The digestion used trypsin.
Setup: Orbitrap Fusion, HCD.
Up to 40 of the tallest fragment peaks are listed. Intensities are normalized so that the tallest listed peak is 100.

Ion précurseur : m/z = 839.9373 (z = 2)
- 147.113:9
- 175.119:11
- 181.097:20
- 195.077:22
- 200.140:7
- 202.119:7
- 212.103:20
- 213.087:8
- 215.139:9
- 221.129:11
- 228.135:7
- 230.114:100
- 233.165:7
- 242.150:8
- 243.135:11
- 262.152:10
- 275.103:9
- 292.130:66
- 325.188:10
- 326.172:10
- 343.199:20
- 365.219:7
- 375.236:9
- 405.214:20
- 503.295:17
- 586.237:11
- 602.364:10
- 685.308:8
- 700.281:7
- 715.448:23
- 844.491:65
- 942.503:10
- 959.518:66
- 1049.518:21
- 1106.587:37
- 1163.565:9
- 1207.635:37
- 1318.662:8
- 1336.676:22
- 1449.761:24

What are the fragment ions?
b2 230.114 | y8 959.518 | y7 844.491 | y10 1207.635 | y9 1106.587 | y12 1449.761 | y6 715.448 | y11 1336.676 | b2-H2O 212.103 | b3 343.199 | y4 503.295 | y1 175.119 | int LE 243.135 | y5 602.364 | b3-H2O 325.188 | y2 262.152 | b3-NH3 326.172 | y3 375.236 | int LE-CO 215.139 | b2-NH3 213.087 | y11-H2O 1318.662 | int QL 242.150 | int VQ 228.135 | a2 202.119 | int VQ-CO 200.140

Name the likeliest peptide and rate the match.
TQLETFN[Deamidated]ELVQLSR
Probability correct: 0.99